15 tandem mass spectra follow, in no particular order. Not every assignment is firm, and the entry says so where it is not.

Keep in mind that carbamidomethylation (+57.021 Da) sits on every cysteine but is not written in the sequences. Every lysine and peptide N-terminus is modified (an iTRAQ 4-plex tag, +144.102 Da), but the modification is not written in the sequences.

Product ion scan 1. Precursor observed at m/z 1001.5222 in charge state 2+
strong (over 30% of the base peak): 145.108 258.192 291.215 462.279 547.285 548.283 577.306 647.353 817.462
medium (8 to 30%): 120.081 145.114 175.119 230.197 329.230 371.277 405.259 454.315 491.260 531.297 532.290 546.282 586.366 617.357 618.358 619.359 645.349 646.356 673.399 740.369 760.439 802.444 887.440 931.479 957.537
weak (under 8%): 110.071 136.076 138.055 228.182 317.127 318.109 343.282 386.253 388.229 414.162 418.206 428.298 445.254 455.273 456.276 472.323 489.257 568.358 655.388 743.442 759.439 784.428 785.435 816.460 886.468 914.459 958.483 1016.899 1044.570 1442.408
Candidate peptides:
- LITNSEEIAFYN(deam)GNK: 99%
Interpreted peaks: y1 = 291.215; y2 = 405.259; y3 = 462.279; y4 = 577.306; y5 = 740.369; y6 = 887.440; y7 = 958.483; b1 = 258.192; b2 = 371.277; b3 = 472.323; b4 = 586.366; b5 = 673.399; b6 = 802.444; b7 = 931.479; b8 = 1044.570; y2-NH3 = 388.229; y3-NH3 = 445.254; b3-H2O = 454.315; b4-H2O = 568.358; b5-H2O = 655.388; b6-H2O = 784.428; b7-NH3 = 914.459; a1 = 230.197; a2 = 343.282; imm(F) = 120.081; imm(Y) = 136.076; intact tag = 145.108

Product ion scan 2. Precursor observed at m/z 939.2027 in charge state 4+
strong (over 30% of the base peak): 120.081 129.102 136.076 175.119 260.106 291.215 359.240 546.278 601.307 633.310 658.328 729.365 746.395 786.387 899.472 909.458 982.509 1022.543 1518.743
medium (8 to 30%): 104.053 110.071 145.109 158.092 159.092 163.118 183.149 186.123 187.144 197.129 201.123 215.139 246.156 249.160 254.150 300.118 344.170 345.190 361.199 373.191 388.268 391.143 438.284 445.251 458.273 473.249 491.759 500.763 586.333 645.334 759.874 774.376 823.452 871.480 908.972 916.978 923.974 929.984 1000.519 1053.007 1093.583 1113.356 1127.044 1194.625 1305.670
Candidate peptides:
- AEQQGAGLTMAEGGEKEEFCFTAIYISGQWR picked at isotope +1: 99%
Interpreted peaks: y1 = 175.119; y2 = 361.199; y4 = 546.278; y5 = 633.310; y6 = 746.395; y7 = 909.458; y8 = 1022.543; y9 = 1093.583; y10 = 1194.625; b2 = 345.190; b3 = 473.249; b4 = 601.307; b5 = 658.328; b6 = 729.365; b7 = 786.387; b8 = 899.472; b9 = 1000.519; b18^2+ = 1053.007; y1-NH3 = 158.092; y2-NH3 = 344.170; b9-H2O = 982.509; a3 = 445.251; a8 = 871.480; internal-LT-CO = 187.144; internal-LT-H2O = 197.129; internal-IS = 201.123; internal-LT = 215.139; imm(M) = 104.053; imm(F) = 120.081; imm(Y) = 136.076; imm(W) = 159.092; intact tag = 145.109

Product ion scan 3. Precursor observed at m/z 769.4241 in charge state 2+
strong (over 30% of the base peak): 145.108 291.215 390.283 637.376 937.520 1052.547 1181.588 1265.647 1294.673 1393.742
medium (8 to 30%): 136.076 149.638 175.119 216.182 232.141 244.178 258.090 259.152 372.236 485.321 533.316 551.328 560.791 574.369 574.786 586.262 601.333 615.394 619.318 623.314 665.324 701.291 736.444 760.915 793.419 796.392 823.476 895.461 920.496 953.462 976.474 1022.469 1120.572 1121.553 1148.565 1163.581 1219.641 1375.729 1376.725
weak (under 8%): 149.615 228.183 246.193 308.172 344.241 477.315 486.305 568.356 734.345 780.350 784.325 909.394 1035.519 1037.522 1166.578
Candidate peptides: not identified

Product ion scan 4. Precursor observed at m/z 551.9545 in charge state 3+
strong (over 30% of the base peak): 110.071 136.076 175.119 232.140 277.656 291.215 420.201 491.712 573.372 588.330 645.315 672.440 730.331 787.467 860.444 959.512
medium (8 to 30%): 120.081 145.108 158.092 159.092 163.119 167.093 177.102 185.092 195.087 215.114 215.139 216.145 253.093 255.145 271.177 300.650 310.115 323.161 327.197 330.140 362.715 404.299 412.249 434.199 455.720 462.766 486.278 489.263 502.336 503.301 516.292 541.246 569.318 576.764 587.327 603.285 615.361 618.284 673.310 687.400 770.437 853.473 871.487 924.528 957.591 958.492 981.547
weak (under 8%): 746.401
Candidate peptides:
- AT(-h2o)DCVGHDVATLLR: 50%
- ATD(-h2o)CVGHDVATLLR: 40%
Localization is not certain.
Interpreted peaks (first sequence): y1 = 175.119; y4 = 502.336; y5 = 573.372; y6 = 672.440; y7 = 787.467; y8 = 924.528; y8^2+ = 462.766; y9 = 981.547; b1 = 216.145; b5 = 673.310; b6 = 730.331; b7^2+ = 434.199; b8^2+ = 491.712; b9^2+ = 541.246; b10^2+ = 576.764; y1-NH3 = 158.092; y2-NH3 = 271.177; y7-NH3 = 770.437; b11-H2O^2+ = 618.284; a5 = 645.315; internal-GH-CO = 167.093; internal-GH = 195.087; internal-TL = 215.139; internal-HD = 253.093; internal-GHD = 310.115; imm(H) = 110.071; intact tag = 145.108

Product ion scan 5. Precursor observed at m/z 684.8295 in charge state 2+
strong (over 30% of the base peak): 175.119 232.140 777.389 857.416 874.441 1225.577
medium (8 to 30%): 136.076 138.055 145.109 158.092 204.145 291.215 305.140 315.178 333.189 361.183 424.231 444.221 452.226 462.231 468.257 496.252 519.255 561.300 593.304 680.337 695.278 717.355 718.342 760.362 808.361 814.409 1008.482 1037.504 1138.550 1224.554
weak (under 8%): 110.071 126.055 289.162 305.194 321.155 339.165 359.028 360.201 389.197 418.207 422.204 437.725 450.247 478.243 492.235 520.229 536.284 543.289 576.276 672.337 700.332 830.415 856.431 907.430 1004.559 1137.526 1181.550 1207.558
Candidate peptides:
- SETVLTCSN(deam)GR: 98%
Interpreted peaks: y1 = 175.119; y6 = 695.278; y7 = 808.361; y8 = 907.430; y9 = 1008.482; b1 = 232.140; b2 = 361.183; b3 = 462.231; b4 = 561.300; b9 = 1137.526; y1-NH3 = 158.092; b3-H2O = 444.221; b4-H2O = 543.289; a1 = 204.145; a2 = 333.189; intact tag = 145.109

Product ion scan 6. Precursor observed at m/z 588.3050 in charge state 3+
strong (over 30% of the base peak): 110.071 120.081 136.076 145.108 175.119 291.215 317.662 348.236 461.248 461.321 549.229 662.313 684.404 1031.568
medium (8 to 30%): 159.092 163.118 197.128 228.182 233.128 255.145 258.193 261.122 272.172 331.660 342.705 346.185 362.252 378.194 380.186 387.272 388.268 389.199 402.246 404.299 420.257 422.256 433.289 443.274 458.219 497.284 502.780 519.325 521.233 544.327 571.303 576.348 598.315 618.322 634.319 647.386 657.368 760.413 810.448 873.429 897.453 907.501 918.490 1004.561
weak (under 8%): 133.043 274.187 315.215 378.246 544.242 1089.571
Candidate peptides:
- PM(ox)CIPPPYADLGK: 70%
- P(ox)MCIPPPYADLGK: 25%
Localization is not certain.
Interpreted peaks (first sequence): y1 = 291.215; y2 = 348.236; y3 = 461.321; y4 = 576.348; y5 = 647.386; y6 = 810.448; y7 = 907.501; y8 = 1004.561; y8^2+ = 502.780; b2 = 389.199; b3 = 549.229; b4 = 662.313; y1-NH3 = 274.187; b4-CH4SO = 598.315; a3 = 521.233; a4 = 634.319; internal-PPYAD = 544.242; imm(C(cam)) = 133.043; imm(Y) = 136.076; intact tag = 145.108

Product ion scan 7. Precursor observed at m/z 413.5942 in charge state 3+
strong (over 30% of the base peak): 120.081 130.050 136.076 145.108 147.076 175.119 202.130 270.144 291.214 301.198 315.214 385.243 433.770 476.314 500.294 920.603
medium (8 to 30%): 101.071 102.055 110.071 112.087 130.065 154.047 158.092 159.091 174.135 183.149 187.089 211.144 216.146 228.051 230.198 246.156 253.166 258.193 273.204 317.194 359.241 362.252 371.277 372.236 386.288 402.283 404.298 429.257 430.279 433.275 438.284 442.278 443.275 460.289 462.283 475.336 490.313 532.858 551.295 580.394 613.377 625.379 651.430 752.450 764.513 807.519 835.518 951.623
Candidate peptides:
- GVAGALRPLLQ: 99%
Interpreted peaks: y1 = 147.076; b1 = 202.130; b2 = 301.198; b3 = 372.236; b4 = 429.257; b5 = 500.294; b6 = 613.377; b7^2+ = 385.243; b8^2+ = 433.770; b9^2+ = 490.313; y1-NH3 = 130.050; b7-NH3 = 752.450; a1 = 174.135; a2 = 273.204; internal-ALRP = 438.284; imm(Q) = 101.071; imm(R-NH3) = 112.087; intact tag = 145.108

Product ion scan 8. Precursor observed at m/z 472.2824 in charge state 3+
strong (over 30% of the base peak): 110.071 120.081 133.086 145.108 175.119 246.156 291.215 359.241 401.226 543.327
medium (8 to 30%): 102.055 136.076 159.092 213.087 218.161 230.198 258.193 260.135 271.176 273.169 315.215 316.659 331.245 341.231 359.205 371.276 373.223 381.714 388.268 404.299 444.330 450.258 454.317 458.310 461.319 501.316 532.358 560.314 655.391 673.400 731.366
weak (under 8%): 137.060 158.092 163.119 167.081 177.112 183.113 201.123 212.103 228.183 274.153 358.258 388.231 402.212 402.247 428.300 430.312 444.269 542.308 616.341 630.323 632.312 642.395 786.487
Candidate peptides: no reliable match

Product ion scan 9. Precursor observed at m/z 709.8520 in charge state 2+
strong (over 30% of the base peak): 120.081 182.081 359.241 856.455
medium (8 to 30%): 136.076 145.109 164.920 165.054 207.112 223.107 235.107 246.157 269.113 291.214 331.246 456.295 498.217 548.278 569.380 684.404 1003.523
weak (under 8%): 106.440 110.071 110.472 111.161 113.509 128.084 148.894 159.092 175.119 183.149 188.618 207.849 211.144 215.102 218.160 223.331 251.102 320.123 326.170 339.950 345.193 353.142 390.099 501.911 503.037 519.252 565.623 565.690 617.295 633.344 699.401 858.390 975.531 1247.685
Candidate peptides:
- TIPIDGDFFSY: 99%
Interpreted peaks: y1 = 182.081; y2 = 269.113; b1 = 246.157; b2 = 359.241; b3 = 456.295; b4 = 569.380; b5 = 684.404; b7 = 856.455; b8 = 1003.523; y2-H2O = 251.102; a1 = 218.160; a2 = 331.246; a8 = 975.531; internal-IP-CO = 183.149; internal-FS-CO = 207.112; internal-IP = 211.144; internal-FS = 235.107; internal-GDF = 320.123; internal-PID = 326.170; internal-PIDGD = 498.217; imm(F) = 120.081; imm(Y) = 136.076; intact tag = 145.109

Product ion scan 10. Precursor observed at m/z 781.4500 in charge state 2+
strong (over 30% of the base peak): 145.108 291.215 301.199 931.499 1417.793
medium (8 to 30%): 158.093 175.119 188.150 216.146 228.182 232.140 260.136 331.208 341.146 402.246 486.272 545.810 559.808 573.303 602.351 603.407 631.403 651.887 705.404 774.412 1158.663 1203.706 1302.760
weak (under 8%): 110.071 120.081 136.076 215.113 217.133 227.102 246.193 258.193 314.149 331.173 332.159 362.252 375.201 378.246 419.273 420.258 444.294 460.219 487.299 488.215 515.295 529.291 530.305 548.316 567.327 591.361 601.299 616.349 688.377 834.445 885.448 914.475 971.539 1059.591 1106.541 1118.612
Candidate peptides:
- DVKPENFLVGR: 99%
Interpreted peaks: y1 = 175.119; y2 = 232.140; y3 = 331.208; y4 = 444.294; y5 = 591.361; y6 = 705.404; y7 = 834.445; y8 = 931.499; y9 = 1203.706; y9^2+ = 602.351; y10 = 1302.760; y10^2+ = 651.887; b1 = 260.136; b3 = 631.403; b6 = 971.539; b6^2+ = 486.272; b7 = 1118.612; b7^2+ = 559.808; b8^2+ = 616.349; y1-NH3 = 158.093; y2-NH3 = 215.113; y6-NH3 = 688.377; y8-NH3 = 914.475; a3 = 603.407; internal-PE = 227.102; internal-PEN = 341.146; internal-NFL = 375.201; internal-PENF = 488.215; internal-PENFL = 601.299; imm(F) = 120.081; intact tag = 145.108

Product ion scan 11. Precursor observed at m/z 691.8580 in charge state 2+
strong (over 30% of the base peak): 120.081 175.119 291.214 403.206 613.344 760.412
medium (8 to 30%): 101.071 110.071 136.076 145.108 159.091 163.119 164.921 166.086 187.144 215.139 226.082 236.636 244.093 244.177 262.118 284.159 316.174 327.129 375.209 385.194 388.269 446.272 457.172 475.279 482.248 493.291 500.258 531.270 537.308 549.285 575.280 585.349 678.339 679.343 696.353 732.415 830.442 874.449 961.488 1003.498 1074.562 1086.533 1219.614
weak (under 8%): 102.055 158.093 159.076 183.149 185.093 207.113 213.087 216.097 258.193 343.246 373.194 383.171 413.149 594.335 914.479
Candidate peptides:
- GNSPLFNETLF: 99%
Interpreted peaks: y1 = 166.086; b2 = 316.174; b3 = 403.206; b4 = 500.258; b5 = 613.344; b6 = 760.412; b7 = 874.449; b8 = 1003.498; b3-H2O = 385.194; b4-H2O = 482.248; b9-H2O = 1086.533; a3 = 375.209; a5 = 585.349; a6 = 732.415; imm(E) = 102.055; imm(F) = 120.081; intact tag = 145.108

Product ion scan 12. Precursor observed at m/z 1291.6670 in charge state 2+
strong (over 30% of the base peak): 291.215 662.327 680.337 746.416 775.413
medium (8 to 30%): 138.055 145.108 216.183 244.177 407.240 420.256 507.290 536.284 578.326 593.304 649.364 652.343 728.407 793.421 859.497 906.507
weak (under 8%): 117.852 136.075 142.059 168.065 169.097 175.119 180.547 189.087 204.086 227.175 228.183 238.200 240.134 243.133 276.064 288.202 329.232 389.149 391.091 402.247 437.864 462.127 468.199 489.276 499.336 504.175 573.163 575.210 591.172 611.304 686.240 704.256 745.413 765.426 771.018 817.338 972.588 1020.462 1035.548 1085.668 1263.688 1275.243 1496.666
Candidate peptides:
- VYEGSILEADCDILIPAASEK picked at isotope +1: 99%
Interpreted peaks: y1 = 291.215; y2 = 420.256; y3 = 507.290; y4 = 578.326; y5 = 649.364; y6 = 746.416; y7 = 859.497; y8 = 972.588; y9 = 1085.668; b1 = 244.177; b2 = 407.240; b3 = 536.284; b4 = 593.304; b5 = 680.337; b6 = 793.421; b7 = 906.507; b8 = 1035.548; b12 = 1496.666; y2-H2O = 402.247; y3-H2O = 489.276; y6-H2O = 728.407; b5-H2O = 662.327; b6-H2O = 775.413; a1 = 216.183; a5 = 652.343; a6 = 765.426; internal-PA = 169.097; internal-IL = 227.175; internal-PAA = 240.134; internal-LE = 243.133; internal-DC = 276.064; internal-CDI = 389.149; internal-DCD = 391.091; internal-ADCD = 462.127; internal-DCDI = 504.175; imm(Y) = 136.075; intact tag = 145.108

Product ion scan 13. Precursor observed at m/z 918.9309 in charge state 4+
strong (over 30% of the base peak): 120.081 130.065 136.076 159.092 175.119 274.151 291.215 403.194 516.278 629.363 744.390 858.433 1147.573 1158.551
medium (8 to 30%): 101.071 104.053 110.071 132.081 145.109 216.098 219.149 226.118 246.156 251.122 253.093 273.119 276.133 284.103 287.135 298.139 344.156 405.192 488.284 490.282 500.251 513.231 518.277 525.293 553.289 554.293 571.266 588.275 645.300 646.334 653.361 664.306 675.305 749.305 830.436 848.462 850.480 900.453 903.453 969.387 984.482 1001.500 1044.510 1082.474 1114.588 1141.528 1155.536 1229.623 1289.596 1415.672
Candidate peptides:
- EEILDNWNMFVGSQATNYGEDLTKN(deam)HDEL picked at isotope +1: 90%
Interpreted peaks: y4 = 513.231; y6 = 900.453; y7 = 1001.500; y8 = 1114.588; y9 = 1229.623; y11 = 1415.672; b1 = 274.151; b2 = 403.194; b3 = 516.278; b4 = 629.363; b5 = 744.390; b6 = 858.433; b7 = 1044.510; b8 = 1158.551; b9 = 1289.596; y7-NH3 = 984.482; b8-NH3 = 1141.528; a1 = 246.156; a3 = 488.284; a6 = 830.436; internal-SQ = 216.098; internal-N(deam)H = 253.093; internal-GSQ = 273.119; internal-SQA = 287.135; internal-GSQA = 344.156; internal-KN(deam)H = 525.293; imm(Q) = 101.071; imm(M) = 104.053; imm(H) = 110.071; imm(F) = 120.081; imm(Y) = 136.076; imm(W) = 159.092; intact tag = 145.109

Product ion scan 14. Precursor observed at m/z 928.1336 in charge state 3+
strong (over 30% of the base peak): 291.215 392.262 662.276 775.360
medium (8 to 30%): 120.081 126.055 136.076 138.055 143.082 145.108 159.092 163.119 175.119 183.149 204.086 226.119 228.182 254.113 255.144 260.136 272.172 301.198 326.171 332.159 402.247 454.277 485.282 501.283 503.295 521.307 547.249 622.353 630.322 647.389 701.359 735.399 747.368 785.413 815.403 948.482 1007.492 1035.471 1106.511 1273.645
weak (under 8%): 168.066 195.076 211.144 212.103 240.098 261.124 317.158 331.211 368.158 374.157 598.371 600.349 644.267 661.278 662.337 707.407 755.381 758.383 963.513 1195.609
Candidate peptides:
- N(deam)GTEDLPYAMKPIDYYTETK: 99%
Interpreted peaks: y1 = 291.215; y2 = 392.262; y3 = 521.307; y4 = 622.353; y5 = 785.413; y6 = 948.482; y9 = 1273.645; b1 = 260.136; b2 = 317.158; b4 = 547.249; b5 = 662.276; b6 = 775.360; b8 = 1035.471; b9 = 1106.511; b11^2+ = 755.381; y3-H2O = 503.295; b5-H2O = 644.267; a6 = 747.368; internal-LP-CO = 183.149; internal-LP = 211.144; internal-PY = 261.124; internal-DLP = 326.171; internal-PYA = 332.159; internal-KPID = 598.371; internal-PYAMK = 735.399; imm(Y) = 136.076; intact tag = 145.108

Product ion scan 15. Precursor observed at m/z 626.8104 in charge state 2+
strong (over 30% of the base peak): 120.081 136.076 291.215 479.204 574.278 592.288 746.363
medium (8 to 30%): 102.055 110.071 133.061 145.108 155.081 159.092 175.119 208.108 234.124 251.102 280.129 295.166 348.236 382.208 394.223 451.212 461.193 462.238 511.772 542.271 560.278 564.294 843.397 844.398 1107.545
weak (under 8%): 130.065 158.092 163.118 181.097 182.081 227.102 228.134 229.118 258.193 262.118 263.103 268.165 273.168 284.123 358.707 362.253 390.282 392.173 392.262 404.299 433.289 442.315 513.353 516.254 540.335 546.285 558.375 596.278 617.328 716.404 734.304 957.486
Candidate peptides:
- SCSLPGINFN: 99%
Interpreted peaks: y1 = 133.061; y2 = 280.129; b2 = 392.173; b3 = 479.204; b4 = 592.288; b6 = 746.363; y2-H2O = 262.118; y2-NH3 = 263.103; b3-H2O = 461.193; b4-H2O = 574.278; a3 = 451.212; a4 = 564.294; internal-LPG = 268.165; internal-PGIN = 382.208; imm(F) = 120.081; intact tag = 145.108

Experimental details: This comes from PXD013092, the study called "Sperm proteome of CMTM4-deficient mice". Species: Mus musculus. Sample details: material: sperm; itraq mix: Cmtm4 knockout and wild type. Proteins were proteolysed with trypsin. Source instrument: Q Exactive.